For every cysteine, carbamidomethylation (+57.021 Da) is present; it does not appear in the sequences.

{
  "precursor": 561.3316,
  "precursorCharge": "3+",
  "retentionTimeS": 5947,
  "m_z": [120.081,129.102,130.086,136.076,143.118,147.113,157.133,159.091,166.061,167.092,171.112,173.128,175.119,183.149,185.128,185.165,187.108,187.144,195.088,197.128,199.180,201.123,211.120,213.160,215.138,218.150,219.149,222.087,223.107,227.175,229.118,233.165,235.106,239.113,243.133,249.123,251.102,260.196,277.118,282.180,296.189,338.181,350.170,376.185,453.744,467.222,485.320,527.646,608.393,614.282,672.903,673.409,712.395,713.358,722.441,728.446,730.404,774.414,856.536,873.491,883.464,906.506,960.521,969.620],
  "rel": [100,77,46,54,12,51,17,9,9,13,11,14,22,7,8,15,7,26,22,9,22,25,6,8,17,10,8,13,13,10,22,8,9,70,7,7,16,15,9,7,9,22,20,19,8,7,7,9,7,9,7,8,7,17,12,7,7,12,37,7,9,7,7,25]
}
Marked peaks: 147.113: y1 +K | 260.196: y2 +L | 856.536: y8 | 969.620: y9 +L | 485.320: y9(2+) | 672.903: y12(2+) +EFV | 722.441: y13(2+) +V | 527.646: y14(3+) +H | 239.113: b2 +TH | 338.181: b3 +V | 467.222: b4 +E | 713.358: b6 +FV | 883.464: b8 +LG | 129.102: y1-H2O | 130.086: y1-NH3 | 211.120: a2 | 143.118: internal LG-CO | 157.133: internal AL-CO | 171.112: internal LG | 185.128: internal AL | 185.165: internal VL-CO | 201.123: internal VE-CO | 213.160: internal VL | 229.118: internal VE | 249.123: internal EF-CO | 277.118: internal EF | 376.185: internal VEF | 120.081: F immonium | 673.409: y12(2+) 13C
Peptide call: THVEFVLGQIRAALK - 99%
Elemental formula: C77H128N22O20
Calculated mass: 1680.9675 Da
Mass error: +3.2 ppm
Bonds covered: 9 of 14
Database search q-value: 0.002
Measured neutral mass: 1680.973 Da
Cleavage: one end was not made by the enzyme

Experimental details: Recorded for this sample: organism: Homo sapiens; material: dental calculus (archaeological). Protein digestion was performed with trypsin. Instrument used: Q Exactive Plus. Fragmentation used: HCD.